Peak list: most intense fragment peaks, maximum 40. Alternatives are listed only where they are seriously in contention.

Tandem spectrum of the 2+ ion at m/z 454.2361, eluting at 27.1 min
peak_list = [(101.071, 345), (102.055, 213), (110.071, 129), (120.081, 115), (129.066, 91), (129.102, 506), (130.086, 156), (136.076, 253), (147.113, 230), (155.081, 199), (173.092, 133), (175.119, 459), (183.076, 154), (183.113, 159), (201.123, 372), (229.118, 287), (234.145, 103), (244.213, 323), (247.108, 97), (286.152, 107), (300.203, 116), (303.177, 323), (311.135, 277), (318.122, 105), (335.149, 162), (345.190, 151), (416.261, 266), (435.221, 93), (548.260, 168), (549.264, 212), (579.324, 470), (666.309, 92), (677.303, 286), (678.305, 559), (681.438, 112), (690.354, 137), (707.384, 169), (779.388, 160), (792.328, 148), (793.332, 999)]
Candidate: EAQYIQR
Estimated confidence: 0.99
Other contenders: none in contention
Modified residues: none; Precursor error: +1.9 ppm; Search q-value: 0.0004; From protein: DNA-directed RNA polymerase subunit (EHI_095890, C4M3E6); Residues: 149-155; Measured neutral mass: 906.458 Da; Residues the ladder does not order: E1-A2
Assigned peaks: [(579.32, "y4"), (175.12, "y1"), (101.07, "Imm-Q"), (303.18, "y2"), (311.14, "b3-H2O"), (416.26, "y3"), (136.08, "Imm-Y"), (102.06, "a1"), (707.38, "y5"), (183.08, "b2-H2O"), (690.35, "y5-NH3"), (173.09, "a2"), (286.15, "y2-NH3")]

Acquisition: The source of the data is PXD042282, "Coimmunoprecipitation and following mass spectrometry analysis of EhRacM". Species of origin: Entamoeba histolytica HM-1:IMSS. Sample details: strain: HM-1:IMSS; material: trophozoites; genotype: empty vector (pEhEx-HA mock); treatment: DSP crosslinking; medium: BIS medium; extract: anti-HA co-immunoprecipitation eluate. Protease used: trypsin. Acquisition instrument: Orbitrap Fusion Lumos.